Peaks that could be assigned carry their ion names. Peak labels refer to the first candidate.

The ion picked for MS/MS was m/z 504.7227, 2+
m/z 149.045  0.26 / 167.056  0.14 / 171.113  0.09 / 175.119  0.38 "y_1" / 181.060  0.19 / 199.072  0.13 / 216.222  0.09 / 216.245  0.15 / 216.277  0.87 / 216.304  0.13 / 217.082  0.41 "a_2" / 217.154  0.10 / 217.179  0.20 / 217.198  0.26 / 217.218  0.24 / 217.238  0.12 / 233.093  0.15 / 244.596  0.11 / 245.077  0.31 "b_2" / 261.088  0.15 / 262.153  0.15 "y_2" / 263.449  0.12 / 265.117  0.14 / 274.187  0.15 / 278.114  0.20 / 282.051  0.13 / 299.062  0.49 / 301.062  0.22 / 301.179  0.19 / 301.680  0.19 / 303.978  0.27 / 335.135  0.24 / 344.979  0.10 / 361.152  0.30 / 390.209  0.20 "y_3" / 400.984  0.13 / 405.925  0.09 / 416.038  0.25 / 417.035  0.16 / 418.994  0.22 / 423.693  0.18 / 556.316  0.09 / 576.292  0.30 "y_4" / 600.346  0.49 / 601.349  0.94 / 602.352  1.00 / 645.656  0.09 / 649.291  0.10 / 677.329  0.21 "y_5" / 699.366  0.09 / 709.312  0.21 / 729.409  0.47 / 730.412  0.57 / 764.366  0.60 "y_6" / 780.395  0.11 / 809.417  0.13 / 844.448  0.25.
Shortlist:
1. DESTWQSR (confidence 0.99)
Mods: none | Elemental formula: C41H61N13O17 | Theoretical neutral mass: 1007.4308 Da | Precursor mass error: +0.0 ppm | Intensity explained: 18% | Backbone bonds with an ion: 6 of 7 | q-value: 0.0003 | Taxon: Danio rerio | Stretches of unproven order: D1-E2

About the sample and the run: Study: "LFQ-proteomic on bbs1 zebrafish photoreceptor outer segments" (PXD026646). Origin (species): Danio rerio. Conditions of this sample: material: photoreceptor outer segments (retina); genotype: bbs1 knockout; time: adult, 5 months; extract: sucrose gradient enriched outer segments. Peptides were produced with trypsin as the protease. Instrument used: Q Exactive HF. Fragmentation used: HCD.